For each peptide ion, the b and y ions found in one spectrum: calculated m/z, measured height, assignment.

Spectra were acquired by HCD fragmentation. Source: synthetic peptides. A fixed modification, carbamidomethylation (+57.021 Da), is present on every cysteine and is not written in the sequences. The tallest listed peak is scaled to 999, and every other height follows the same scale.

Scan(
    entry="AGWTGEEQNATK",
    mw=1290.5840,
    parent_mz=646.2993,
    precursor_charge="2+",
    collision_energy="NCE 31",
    peak_list=[
    (129.066, 53, "b2"),
    (147.113, 109, "y1"),
    (248.160, 96, "y2"),
    (315.145, 230, "b3"),
    (319.198, 51, "y3"),
    (416.193, 176, "b4"),
    (433.241, 100, "y4"),
    (489.230, 78, "y9^2+"),
    (561.299, 103, "y5"),
    (582.270, 94, "y10^2+"),
    (690.342, 200, "y6"),
    (819.384, 187, "y7"),
    (876.406, 999, "y8"),
    (977.453, 967, "y9")
]
)

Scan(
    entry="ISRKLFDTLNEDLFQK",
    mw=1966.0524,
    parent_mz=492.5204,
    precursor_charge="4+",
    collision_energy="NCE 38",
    peak_list=[
    (147.113, 637, "y1"),
    (201.123, 320, "b2"),
    (268.166, 87, "y4^2+"),
    (275.171, 385, "y2"),
    (357.224, 95, "b3"),
    (373.240, 55, "b6^2+"),
    (422.240, 999, "y3"),
    (430.753, 139, "b7^2+"),
    (481.277, 455, "b8^2+"),
    (485.319, 115, "b4"),
    (535.324, 397, "y4"),
    (537.819, 237, "b9^2+"),
    (594.840, 224, "b10^2+"),
    (598.404, 147, "b5"),
    (650.351, 208, "y5"),
    (716.875, 112, "b12^2+"),
    (745.472, 158, "b6"),
    (779.393, 42, "y6"),
    (860.499, 311, "b7"),
    (961.547, 154, "b8")
]
)

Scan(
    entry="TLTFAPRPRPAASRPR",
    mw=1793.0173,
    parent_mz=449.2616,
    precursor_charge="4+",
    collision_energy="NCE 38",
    peak_list=[
    (175.119, 238, "y1"),
    (215.139, 167, "b2"),
    (272.172, 86, "y2"),
    (377.720, 48, "y7^2+"),
    (420.918, 73, "y11^3+"),
    (444.597, 81, "y12^3+"),
    (493.620, 116, "y13^3+"),
    (504.297, 79, "y9^2+"),
    (527.302, 999, "y14^3+"),
    (564.997, 167, "y15^3+"),
    (640.367, 44, "b12^2+"),
    (754.432, 61, "y7")
]
)

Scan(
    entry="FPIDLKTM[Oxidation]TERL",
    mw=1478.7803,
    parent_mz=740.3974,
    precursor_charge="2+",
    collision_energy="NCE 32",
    peak_list=[
    (132.102, 96, "y1"),
    (245.128, 537, "b2"),
    (473.239, 338, "b4"),
    (561.795, 114, "y9^2+"),
    (586.324, 155, "b5"),
    (618.337, 158, "y10^2+"),
    (666.863, 999, "y11^2+"),
    (766.376, 509, "y6"),
    (894.471, 369, "y7"),
    (1007.555, 317, "y8"),
    (1122.582, 546, "y9"),
    (1235.666, 344, "y10")
]
)

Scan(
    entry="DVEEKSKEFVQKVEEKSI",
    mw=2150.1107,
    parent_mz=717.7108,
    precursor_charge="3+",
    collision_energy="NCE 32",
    peak_list=[
    (132.102, 229, "y1"),
    (215.103, 941, "b2"),
    (219.134, 999, "y2"),
    (344.145, 461, "b3"),
    (347.229, 281, "y3"),
    (416.742, 131, "y7^2+"),
    (473.188, 146, "b4"),
    (476.271, 186, "y4"),
    (480.772, 101, "y8^2+"),
    (530.306, 64, "y9^2+"),
    (546.764, 64, "b9^2+"),
    (596.298, 114, "b10^2+"),
    (601.283, 54, "b5"),
    (603.840, 117, "y10^2+"),
    (605.314, 250, "y5"),
    (660.328, 97, "b11^2+"),
    (688.315, 114, "b6"),
    (704.383, 344, "y6"),
    (724.375, 326, "b12^2+"),
    (732.409, 93, "y12^2+"),
    (773.909, 202, "b13^2+"),
    (775.925, 264, "y13^2+"),
    (816.410, 99, "b7"),
    (832.477, 332, "y7"),
    (838.430, 206, "b14^2+"),
    (839.972, 267, "y14^2+"),
    (902.952, 393, "b15^2+"),
    (904.494, 296, "y15^2+"),
    (945.452, 138, "b8"),
    (960.536, 290, "y8"),
    (966.999, 406, "b16^2+"),
    (969.015, 335, "y16^2+"),
    (1010.515, 91, "b17^2+"),
    (1059.604, 49, "y9"),
    (1092.521, 68, "b9"),
    (1191.589, 131, "b10"),
    (1206.673, 40, "y10"),
    (1319.648, 31, "b11")
]
)

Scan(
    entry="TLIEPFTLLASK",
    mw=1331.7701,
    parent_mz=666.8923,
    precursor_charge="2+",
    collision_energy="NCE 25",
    peak_list=[
    (147.113, 7, "y1"),
    (215.139, 933, "b2"),
    (234.145, 33, "y2"),
    (305.182, 51, "y3"),
    (328.223, 299, "b3"),
    (390.237, 8, "y7^2+"),
    (418.266, 34, "y4"),
    (438.763, 388, "y8^2+"),
    (457.266, 254, "b4"),
    (503.284, 23, "y9^2+"),
    (531.350, 18, "y5"),
    (554.318, 5, "b5"),
    (559.826, 78, "y10^2+"),
    (616.368, 15, "y11^2+"),
    (632.398, 29, "y6"),
    (701.387, 12, "b6"),
    (779.466, 28, "y7"),
    (802.435, 3, "b7"),
    (876.519, 999, "y8"),
    (915.519, 5, "b8"),
    (1005.562, 463, "y9"),
    (1028.603, 7, "b9"),
    (1099.640, 5, "b10"),
    (1118.646, 474, "y10"),
    (1186.672, 1, "b11"),
    (1231.730, 5, "y11")
]
)

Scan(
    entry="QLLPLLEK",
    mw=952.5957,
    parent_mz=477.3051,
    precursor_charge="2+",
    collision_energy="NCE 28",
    peak_list=[
    (147.113, 75, "y1"),
    (242.150, 102, "b2"),
    (276.155, 80, "y2"),
    (300.192, 335, "y5^2+"),
    (355.234, 64, "b3"),
    (356.734, 99, "y6^2+"),
    (389.239, 78, "y3"),
    (452.287, 2, "b4"),
    (502.324, 65, "y4"),
    (565.371, 2, "b5"),
    (599.376, 999, "y5"),
    (678.455, 2, "b6"),
    (712.460, 327, "y6"),
    (807.497, 8, "b7"),
    (825.544, 40, "y7")
]
)

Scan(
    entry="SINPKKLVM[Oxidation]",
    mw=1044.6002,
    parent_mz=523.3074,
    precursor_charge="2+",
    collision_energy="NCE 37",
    peak_list=[
    (166.053, 999, "y1"),
    (201.123, 715, "b2"),
    (265.122, 166, "y2"),
    (315.166, 120, "b3"),
    (366.228, 456, "y6^2+"),
    (391.250, 141, "b7^2+"),
    (423.249, 209, "y7^2+"),
    (479.791, 28, "y8^2+"),
    (506.301, 268, "y4"),
    (634.396, 186, "y5"),
    (668.409, 123, "b6"),
    (731.448, 657, "y6"),
    (781.493, 230, "b7"),
    (845.491, 195, "y7"),
    (880.561, 83, "b8")
]
)

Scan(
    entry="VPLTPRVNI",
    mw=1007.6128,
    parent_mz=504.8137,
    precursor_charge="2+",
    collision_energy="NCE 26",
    peak_list=[
    (132.102, 22, "y1"),
    (197.128, 118, "b2"),
    (246.145, 22, "y2"),
    (310.213, 32, "b3"),
    (406.753, 9, "y7^2+"),
    (411.260, 50, "b4"),
    (439.266, 20, "b8^2+"),
    (455.279, 999, "y8^2+"),
    (598.367, 232, "y5"),
    (699.415, 238, "y6"),
    (812.499, 295, "y7"),
    (909.552, 107, "y8")
]
)

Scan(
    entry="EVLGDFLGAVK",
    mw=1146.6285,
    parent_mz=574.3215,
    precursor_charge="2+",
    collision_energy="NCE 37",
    peak_list=[
    (147.113, 351, "y1"),
    (229.118, 471, "b2"),
    (244.166, 79, "y5^2+"),
    (246.181, 180, "y2"),
    (317.218, 143, "y3"),
    (374.240, 595, "y4"),
    (487.324, 213, "y5"),
    (634.392, 357, "y6"),
    (749.419, 239, "y7"),
    (806.441, 999, "y8"),
    (919.525, 539, "y9")
]
)

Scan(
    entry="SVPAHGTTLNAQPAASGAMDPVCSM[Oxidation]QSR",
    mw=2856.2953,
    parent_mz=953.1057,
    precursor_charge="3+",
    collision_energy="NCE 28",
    peak_list=[
    (175.119, 47, "y1"),
    (187.108, 84, "b2"),
    (490.718, 320, "y8^2+"),
    (525.272, 109, "b11^2+"),
    (537.245, 68, "y4"),
    (548.232, 59, "y9^2+"),
    (589.302, 97, "b12^2+"),
    (624.277, 150, "y5"),
    (649.270, 39, "y11^2+"),
    (650.326, 50, "b7"),
    (673.347, 76, "b14^2+"),
    (708.865, 74, "b15^2+"),
    (721.297, 78, "y13^2+"),
    (751.373, 69, "b8"),
    (752.381, 93, "b16^2+"),
    (780.892, 46, "b17^2+"),
    (784.308, 217, "y6"),
    (816.410, 137, "b18^2+"),
    (840.861, 393, "y16^2+"),
    (864.457, 92, "b9"),
    (883.376, 53, "y7"),
    (978.500, 96, "b10"),
    (980.429, 954, "y8"),
    (1049.537, 228, "b11"),
    (1095.456, 409, "y9"),
    (1177.596, 999, "b12"),
    (1226.496, 238, "y10"),
    (1234.554, 71, "b25^2+"),
    (1297.533, 93, "y11"),
    (1354.555, 197, "y12"),
    (1441.587, 215, "y13"),
    (1512.624, 99, "y14"),
    (1680.714, 142, "y16")
]
)

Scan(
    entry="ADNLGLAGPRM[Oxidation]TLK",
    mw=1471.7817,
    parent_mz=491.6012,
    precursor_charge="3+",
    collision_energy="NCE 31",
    peak_list=[
    (147.113, 157, "y1"),
    (187.071, 197, "b2"),
    (260.197, 20, "y2"),
    (301.114, 210, "b3"),
    (409.731, 77, "y7^2+"),
    (445.250, 191, "y8^2+"),
    (501.792, 131, "y9^2+"),
    (530.303, 999, "y10^2+"),
    (586.845, 286, "y11^2+"),
    (643.866, 354, "y12^2+"),
    (701.380, 200, "y13^2+"),
    (761.434, 45, "y6"),
    (818.455, 116, "y7"),
    (889.492, 116, "y8"),
    (1059.598, 72, "y10")
]
)

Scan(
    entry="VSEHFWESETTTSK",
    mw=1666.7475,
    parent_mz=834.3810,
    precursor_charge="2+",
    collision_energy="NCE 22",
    peak_list=[
    (147.113, 51, "y1"),
    (234.145, 176, "y2"),
    (335.193, 147, "y3"),
    (436.240, 156, "y4"),
    (453.209, 485, "b4"),
    (537.288, 189, "y5"),
    (600.278, 852, "b5"),
    (676.810, 999, "y11^2+"),
    (741.331, 541, "y12^2+"),
    (753.362, 349, "y7"),
    (784.847, 294, "y13^2+"),
    (786.357, 261, "b6"),
    (882.405, 467, "y8"),
    (915.400, 240, "b7"),
    (1068.484, 851, "y9"),
    (1215.553, 653, "y10")
]
)